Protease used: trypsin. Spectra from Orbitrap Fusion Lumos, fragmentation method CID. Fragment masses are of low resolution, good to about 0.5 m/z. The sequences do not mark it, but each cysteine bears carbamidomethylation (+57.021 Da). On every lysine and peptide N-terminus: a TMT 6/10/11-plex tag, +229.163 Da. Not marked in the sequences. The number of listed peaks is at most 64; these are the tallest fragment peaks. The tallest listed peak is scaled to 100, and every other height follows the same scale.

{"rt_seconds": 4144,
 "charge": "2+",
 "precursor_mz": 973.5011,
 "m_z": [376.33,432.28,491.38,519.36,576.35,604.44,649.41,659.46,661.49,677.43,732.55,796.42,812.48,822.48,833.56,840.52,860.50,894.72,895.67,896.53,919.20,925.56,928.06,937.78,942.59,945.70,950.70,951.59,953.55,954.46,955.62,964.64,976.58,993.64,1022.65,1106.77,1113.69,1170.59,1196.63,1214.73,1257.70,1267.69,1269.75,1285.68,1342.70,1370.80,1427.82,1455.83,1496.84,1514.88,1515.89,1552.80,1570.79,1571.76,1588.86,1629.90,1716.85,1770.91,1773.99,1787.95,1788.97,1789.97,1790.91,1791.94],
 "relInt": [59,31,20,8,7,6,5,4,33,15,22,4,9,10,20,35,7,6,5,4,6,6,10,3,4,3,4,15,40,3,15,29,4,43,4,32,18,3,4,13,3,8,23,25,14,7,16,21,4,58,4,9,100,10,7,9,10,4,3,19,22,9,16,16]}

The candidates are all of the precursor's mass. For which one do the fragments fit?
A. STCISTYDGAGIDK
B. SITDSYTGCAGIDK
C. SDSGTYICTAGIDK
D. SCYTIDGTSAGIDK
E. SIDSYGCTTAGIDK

C
Ion types: b and y; matched: 11 for A, 12 for B, 25 for C, 11 for D and 14 for E.

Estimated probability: 99%
Annotation: 1570.79 is b13 | 376.33 is y1 | 1514.88 is y12 | 993.64 is y7 | 953.55 is b7 | 840.52 is b6 | 661.49 is y4 | 1106.77 is y8 | 432.28 is b2 | 964.64 is prec-H2O++ | 1285.68 is b10 | 1269.75 is y9 | 732.55 is y5 | 1455.83 is b12 | 491.38 is y2 or a3 | 833.56 is y6 | 1113.69 is b8 | 1427.82 is y11 | 677.43 is b5 | 1342.70 is b11 | 1214.73 is b9 | 1571.76 is b13 iso1 | 822.48 is b6-H2O | 1629.90 is y13 | 812.48 is a6 | 1552.80 is b13-H2O | 1267.69 is b10-H2O | 519.36 is b3 | 1370.80 is y10 | 576.35 is b4 | 925.56 is a7 | 604.44 is y3 | 649.41 is a5 | 1496.84 is y12-H2O | 1196.63 is b9-H2O | 1515.89 is y12 iso1 | 976.58 is y7-NH3 | 659.46 is b5-H2O | 1257.70 is a10 | 954.46 is b7 iso1